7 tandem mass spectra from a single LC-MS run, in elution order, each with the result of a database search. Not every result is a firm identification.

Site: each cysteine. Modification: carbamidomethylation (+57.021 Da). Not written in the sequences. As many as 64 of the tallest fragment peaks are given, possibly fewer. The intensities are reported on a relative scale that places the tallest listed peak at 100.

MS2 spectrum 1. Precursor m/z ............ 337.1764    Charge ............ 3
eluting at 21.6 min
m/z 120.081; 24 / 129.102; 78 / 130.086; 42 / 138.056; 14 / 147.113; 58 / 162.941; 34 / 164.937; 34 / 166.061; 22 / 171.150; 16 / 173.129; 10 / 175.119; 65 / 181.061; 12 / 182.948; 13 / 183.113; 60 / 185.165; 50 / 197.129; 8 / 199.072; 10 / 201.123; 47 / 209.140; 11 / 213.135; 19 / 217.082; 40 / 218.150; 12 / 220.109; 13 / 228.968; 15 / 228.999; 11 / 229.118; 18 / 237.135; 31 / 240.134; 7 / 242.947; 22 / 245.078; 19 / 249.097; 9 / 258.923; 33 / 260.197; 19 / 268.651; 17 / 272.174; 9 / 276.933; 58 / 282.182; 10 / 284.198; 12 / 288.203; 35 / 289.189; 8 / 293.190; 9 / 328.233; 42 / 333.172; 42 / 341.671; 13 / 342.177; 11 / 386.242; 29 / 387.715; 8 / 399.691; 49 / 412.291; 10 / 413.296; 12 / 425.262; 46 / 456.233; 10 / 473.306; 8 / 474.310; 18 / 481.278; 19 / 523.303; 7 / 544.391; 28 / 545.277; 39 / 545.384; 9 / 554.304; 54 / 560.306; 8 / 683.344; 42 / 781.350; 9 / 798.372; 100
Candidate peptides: {"EVVHPGM[Oxidation]PK": 0.90}
Calculated mass: 1008.5063 Da | Mass error: +1.1 ppm | Intensity explained: 19%
Peak labels:
mz,ion
147.113,y1
545.277,y5
341.671,y6^2
229.118,b2
129.102,y1-18
130.086,y1-17
481.278,y5-64
201.123,a2

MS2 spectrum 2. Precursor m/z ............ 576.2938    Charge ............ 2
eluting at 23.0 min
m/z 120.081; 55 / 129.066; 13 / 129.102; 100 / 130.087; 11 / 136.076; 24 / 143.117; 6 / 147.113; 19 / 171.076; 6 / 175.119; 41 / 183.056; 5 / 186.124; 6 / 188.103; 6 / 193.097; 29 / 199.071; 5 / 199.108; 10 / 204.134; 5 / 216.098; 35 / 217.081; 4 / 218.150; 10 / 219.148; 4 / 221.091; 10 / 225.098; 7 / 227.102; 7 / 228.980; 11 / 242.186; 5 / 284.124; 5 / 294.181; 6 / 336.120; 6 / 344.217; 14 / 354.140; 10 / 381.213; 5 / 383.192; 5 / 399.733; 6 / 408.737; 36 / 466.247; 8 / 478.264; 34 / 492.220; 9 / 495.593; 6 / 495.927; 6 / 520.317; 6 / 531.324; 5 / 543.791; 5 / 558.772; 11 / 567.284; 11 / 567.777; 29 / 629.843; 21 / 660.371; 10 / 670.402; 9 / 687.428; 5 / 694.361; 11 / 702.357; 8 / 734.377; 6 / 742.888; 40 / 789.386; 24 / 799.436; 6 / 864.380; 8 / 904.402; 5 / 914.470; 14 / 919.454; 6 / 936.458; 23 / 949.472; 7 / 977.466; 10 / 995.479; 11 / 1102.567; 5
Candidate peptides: not identified

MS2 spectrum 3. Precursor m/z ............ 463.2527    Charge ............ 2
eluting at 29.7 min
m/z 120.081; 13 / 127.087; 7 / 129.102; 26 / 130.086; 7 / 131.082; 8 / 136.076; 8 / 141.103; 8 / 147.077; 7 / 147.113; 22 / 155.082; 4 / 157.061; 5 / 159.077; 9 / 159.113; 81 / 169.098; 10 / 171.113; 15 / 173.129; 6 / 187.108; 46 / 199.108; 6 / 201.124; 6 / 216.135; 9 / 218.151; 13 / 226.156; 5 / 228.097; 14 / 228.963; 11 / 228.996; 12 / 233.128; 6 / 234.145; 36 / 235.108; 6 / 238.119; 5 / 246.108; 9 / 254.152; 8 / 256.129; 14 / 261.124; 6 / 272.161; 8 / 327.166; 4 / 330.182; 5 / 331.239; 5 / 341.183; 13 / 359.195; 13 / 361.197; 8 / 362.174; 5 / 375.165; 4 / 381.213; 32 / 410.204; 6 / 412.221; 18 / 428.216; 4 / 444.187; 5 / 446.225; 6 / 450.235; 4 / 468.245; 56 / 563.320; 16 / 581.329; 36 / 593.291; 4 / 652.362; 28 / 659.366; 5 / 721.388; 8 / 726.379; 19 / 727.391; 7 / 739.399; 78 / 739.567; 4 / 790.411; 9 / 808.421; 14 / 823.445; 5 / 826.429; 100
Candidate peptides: {"VSSALSFSK": 0.99}
Calculated mass: 924.4916 Da | Mass error: -0.9 ppm | Intensity explained: 75%
Peak labels:
mz,ion
147.113,y1
234.145,y2
381.213,y3
468.245,y4
581.329,y5
652.362,y6
739.399,y7
826.429,y8
187.108,b2
129.102,y1-18
130.086,y1-17
216.135,y2-18
450.235,y4-18
563.320,y5-18
721.388,y7-18
361.197,y7-18^2
808.421,y8-18
169.098,b2-18
256.129,b3-18
327.166,b4-18
159.113,a2
131.082,int(SA-28)
159.077,int(SA)
173.129,int(LS-28)
201.124,int(LS)
228.097,int(SSA-18)
235.108,int(SF)
246.108,int(SSA)
254.152,int(SAL-18)
272.161,int(SAL)
359.195,int(SSAL)
120.081,imm(F)

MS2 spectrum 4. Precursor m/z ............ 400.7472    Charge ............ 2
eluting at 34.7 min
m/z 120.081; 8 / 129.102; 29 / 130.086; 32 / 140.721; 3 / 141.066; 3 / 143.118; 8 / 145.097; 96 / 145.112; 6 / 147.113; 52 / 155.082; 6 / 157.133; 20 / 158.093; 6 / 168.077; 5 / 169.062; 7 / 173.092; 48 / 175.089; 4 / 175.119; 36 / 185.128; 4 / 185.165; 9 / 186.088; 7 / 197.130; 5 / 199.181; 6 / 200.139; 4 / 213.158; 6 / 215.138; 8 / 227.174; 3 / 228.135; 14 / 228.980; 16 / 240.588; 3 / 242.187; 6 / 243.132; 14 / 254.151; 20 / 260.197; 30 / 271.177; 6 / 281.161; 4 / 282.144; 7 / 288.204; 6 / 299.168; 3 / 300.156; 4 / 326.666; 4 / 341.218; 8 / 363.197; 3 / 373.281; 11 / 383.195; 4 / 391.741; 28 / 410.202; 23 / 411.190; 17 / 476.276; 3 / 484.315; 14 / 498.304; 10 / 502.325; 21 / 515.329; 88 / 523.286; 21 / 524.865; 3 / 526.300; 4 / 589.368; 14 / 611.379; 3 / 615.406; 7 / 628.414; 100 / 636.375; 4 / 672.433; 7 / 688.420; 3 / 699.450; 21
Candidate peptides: {"QGIEILK": 0.99}
Calculated mass: 799.4804 Da | Mass error: -0.6 ppm | Intensity explained: 36%
Peak labels:
mz,ion
147.113,y1
260.197,y2
373.281,y3
502.325,y4
615.406,y5
672.433,y6
186.088,b2
299.168,b3
129.102,y1-18
130.086,y1-17
242.187,y2-18
484.315,y4-18
168.077,b2-18
169.062,b2-17
281.161,b3-18
282.144,b3-17
410.202,b4-18
411.190,b4-17
523.286,b5-18
636.375,b6-18
158.093,a2
271.177,a3
391.741,precursor-18^2
300.156,int(GIE)

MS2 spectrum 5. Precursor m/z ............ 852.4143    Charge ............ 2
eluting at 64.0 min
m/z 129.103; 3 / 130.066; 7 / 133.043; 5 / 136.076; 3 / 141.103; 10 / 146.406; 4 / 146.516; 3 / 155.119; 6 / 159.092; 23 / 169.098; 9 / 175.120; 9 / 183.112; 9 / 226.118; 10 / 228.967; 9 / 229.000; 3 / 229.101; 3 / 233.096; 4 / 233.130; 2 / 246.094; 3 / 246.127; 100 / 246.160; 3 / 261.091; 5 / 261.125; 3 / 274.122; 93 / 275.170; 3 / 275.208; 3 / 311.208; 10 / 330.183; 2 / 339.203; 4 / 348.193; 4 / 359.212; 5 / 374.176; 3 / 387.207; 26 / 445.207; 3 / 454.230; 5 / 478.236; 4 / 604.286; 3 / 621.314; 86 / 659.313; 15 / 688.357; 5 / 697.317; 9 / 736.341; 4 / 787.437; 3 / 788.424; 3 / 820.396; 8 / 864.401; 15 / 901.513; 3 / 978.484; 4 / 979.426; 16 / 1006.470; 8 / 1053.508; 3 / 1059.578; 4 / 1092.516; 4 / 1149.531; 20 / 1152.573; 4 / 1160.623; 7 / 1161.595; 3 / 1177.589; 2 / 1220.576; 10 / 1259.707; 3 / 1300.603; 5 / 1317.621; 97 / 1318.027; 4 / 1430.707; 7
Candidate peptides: {"CLIPAGIDQDPYWR": 0.99}
Calculated mass: 1702.8137 Da | Mass error: +0.2 ppm | Intensity explained: 78%
Peak labels:
mz,ion
175.120,y1
621.314,y4
736.341,y5
864.401,y6
979.426,y7
1092.516,y8
1149.531,y9
1220.576,y10
1317.621,y11
659.313,y11^2
1430.707,y12
274.122,b2
387.207,b3
604.286,y4-17
1300.603,y11-17
133.043,a1
246.127,a2
359.212,a3
141.103,int(PA-28)
169.098,int(PA)
226.118,int(PAG)
233.130,int(PY-28)
261.125,int(PY)
339.203,int(IPAG)
454.230,int(PAGID)
136.076,imm(Y)
159.092,imm(W)

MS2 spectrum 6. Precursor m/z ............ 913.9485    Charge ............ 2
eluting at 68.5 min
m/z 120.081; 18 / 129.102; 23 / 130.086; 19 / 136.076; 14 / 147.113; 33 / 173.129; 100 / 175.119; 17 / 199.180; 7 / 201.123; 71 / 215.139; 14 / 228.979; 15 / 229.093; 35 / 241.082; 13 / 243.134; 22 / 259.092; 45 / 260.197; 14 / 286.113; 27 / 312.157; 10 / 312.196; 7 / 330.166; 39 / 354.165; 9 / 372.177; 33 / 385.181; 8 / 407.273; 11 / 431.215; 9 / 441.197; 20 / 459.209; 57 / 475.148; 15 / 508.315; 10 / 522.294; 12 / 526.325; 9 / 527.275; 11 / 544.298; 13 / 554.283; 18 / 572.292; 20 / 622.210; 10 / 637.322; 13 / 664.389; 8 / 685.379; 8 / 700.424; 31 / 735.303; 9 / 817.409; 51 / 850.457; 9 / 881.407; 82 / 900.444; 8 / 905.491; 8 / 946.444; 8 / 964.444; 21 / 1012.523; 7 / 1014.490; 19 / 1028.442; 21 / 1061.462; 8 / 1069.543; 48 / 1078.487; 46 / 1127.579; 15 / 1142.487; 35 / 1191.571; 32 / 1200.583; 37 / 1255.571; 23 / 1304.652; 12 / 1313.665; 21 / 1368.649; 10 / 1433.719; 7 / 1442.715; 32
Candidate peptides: {"NNGVELMGSNFVNYLR": 0.99}
Calculated mass: 1825.8781 Da | Mass error: +2.4 ppm | Intensity explained: 18%
Peak labels:
mz,ion
175.119,y1
1012.523,y8
1069.543,y9
1200.583,y10
1313.665,y11
1442.715,y12
229.093,b2
286.113,b3
385.181,b4
120.081,imm(F)
136.076,imm(Y)
Another precursor seems to contribute: SLEELLNM[Oxidation]PM[Oxidation]DDFIK, 2+, precursor 913.93. Ions: y1 147.113, b2 201.123, y2 260.197, b3 330.166, b4 459.209, y4 522.294, b5 572.292, y5 637.322, b6 685.379, y7 881.407, y8 1028.442, y9 1142.487, y10 1255.571, y11 1368.649

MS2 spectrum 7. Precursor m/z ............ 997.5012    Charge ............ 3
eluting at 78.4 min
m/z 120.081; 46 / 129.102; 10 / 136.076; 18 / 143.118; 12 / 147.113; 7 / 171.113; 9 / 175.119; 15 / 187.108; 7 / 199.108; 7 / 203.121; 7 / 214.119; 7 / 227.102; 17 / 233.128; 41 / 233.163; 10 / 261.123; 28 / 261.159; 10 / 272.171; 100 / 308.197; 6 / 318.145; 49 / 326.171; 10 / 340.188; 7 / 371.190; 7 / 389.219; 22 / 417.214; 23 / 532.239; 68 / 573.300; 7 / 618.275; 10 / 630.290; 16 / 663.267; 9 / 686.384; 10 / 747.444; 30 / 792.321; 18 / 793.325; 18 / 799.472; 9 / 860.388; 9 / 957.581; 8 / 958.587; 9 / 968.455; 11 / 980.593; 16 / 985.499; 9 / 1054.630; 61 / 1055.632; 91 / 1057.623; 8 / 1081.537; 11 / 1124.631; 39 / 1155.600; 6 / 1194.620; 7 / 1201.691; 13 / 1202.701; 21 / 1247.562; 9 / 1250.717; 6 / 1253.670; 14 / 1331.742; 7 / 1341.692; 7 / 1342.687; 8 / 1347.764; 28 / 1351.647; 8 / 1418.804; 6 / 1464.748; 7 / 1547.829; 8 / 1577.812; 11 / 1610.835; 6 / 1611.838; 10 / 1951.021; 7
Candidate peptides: {"MVPGM[Oxidation]LTNPYLEDFIEPEVLLVSDPR": 0.70, "M[Oxidation]VPGMLTNPYLEDFIEPEVLLVSDPR": 0.15}
The peaks do not settle the modification site.
Peak labels (first sequence):
mz,ion
175.119,y1
272.171,y2
573.300,y5
686.384,y6
799.472,y7
1124.631,y10
1253.670,y11
1610.835,y14-18
1611.838,y14-17
203.121,a2
326.171,int(PEV)
340.188,int(IEP)
618.275,int(PYLED)
630.290,int(PGM[Oxidation]LTN)
120.081,imm(F)
136.076,imm(Y)

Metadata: Sample conditions: organism: Metallosphaera javensis; material: whole cells; treatment: none (host monoculture). Enzymatic digestion was performed using trypsin. Instrument = Orbitrap Exploris 480; fragmentation = HCD.